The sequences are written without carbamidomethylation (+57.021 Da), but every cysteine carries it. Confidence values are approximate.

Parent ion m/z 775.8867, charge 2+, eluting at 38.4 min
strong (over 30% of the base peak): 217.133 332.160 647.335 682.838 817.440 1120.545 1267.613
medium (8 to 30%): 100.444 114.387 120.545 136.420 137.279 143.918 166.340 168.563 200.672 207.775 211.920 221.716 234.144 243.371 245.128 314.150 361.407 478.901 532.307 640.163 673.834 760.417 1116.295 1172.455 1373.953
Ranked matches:
  VSPFSSEGIS(fo)QGLSK - 90%
Mods: formylation on S10
Theoretical neutral mass: 1549.7624 Da
Mass error: -2.3 ppm
Bond coverage: 8 of 14
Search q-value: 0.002
Measured neutral mass: 1549.759 Da
Order not shown by the fragments: V1-S2, S5-E7, Q11-L13, S14-K15
Matched peaks:
int(PF-CO) 217.133
y2 234.144
int(PF) 245.128
int(SPF-H2O) 314.150
int(SPF) 332.160
y5 532.307
y6 647.335
y13-H2O²⁺ 673.834
y13²⁺ 682.838
y7 760.417
y8 817.440
y11 1120.545
y12 1267.613

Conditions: This one is from Prevotella intermedia ATCC 25611 = DSM 20706. Sample conditions: strain: ATCC 25611. enzyme=trypsin. Data were collected on Orbitrap Fusion Lumos.